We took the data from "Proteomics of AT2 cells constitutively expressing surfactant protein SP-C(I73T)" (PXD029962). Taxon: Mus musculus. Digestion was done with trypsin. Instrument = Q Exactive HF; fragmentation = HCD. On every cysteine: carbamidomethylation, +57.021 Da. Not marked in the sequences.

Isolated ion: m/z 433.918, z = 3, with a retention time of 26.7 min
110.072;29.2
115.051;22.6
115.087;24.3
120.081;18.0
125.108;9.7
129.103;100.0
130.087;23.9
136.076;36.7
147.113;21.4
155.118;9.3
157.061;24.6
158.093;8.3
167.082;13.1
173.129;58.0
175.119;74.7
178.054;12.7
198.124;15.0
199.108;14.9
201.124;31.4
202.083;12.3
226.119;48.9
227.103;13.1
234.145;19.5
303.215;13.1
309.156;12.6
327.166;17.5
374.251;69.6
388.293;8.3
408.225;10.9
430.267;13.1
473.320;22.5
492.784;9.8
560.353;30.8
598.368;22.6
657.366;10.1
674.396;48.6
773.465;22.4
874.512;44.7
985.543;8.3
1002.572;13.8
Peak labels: 175.12 [y1] | 303.22 [y2] | 374.25 [y3] | 473.32 [y4] | 560.35 [y5] | 674.40 [y6] | 773.47 [y7] | 874.51 [y8] | 1002.57 [y9] | 201.12 [b2] | 158.09 [y1-NH3] | 657.37 [y6-NH3] | 985.54 [y9-NH3] | 492.78 [y9-H2O++] | 408.23 [b4-H2O] | 173.13 [a2] | 198.12 [internal-PQ-CO] | 202.08 [internal-NS] | 226.12 [internal-PQ] | 309.16 [internal-PQT-H2O] | 327.17 [internal-PQT]
Sequences that fit: {"LSPQTVNSVAKR": "99%"}
Modified residues: none; Formula: C55H98N18O18; Matched intensity: 57%; Bonds covered: 10 of 11; From protein: Sorcin (Sri, Q6P069); Protein positions: 136-147; Protein's organism: Mus musculus; Observed mass: 1298.732 Da; Order not shown by the fragments: L1-S2